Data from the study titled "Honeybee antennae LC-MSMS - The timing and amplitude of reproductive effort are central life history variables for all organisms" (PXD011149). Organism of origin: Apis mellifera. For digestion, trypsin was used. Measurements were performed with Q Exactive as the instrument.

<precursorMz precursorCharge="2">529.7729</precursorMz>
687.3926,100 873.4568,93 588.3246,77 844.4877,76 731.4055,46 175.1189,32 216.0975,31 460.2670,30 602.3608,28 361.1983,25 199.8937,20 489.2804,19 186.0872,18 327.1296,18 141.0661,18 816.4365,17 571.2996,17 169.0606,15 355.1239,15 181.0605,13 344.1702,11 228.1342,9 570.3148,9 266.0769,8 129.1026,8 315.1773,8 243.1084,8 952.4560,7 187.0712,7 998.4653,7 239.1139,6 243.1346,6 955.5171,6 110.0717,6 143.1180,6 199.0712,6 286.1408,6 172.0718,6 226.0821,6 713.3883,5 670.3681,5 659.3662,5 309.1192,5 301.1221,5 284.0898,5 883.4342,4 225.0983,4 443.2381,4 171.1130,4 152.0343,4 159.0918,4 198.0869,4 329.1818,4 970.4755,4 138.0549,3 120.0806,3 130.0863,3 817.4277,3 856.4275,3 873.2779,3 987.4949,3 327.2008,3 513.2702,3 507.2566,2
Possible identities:
- ANGEVQVWR | 99%
Monoisotopic mass: 1057.5305 Da
Precursor error: +0.7 ppm
Backbone bonds with an ion: 8 of 8
Protein match: Paramyosin (LOC409787, A0A7M7L7D3)
Residues: 290-298
Protein's organism: Apis mellifera
Neutral mass: 1057.531 Da
Stretches of unproven order: none
Fragment matches:
159.0918	imm. W
169.0606	b2-17
172.0718	NG internal
175.1189	y1
186.0872	b2
187.0712	GE internal
225.0983	b3-18
226.0821	b3-17
228.1342	VQ internal
243.1084	b3
286.1408	GEV internal
327.2008	VQV internal
344.1702	y2-17
355.1239	b4-17
361.1983	y2
443.2381	y3-17
460.2670	y3
570.3148	y4-18
571.2996	y4-17
588.3246	y4
670.3681	y5-17
687.3926	y5
816.4365	y6
856.4275	y7-17
873.4568	y7
970.4755	y8-17
987.4949	y8
Probably mixed in: SQLELSQVR, 2+, precursor 530.29. Ions: b2 216.0975, b3 329.1818, y4 489.2804, y5 602.3608, y6 731.4055, y7 844.4877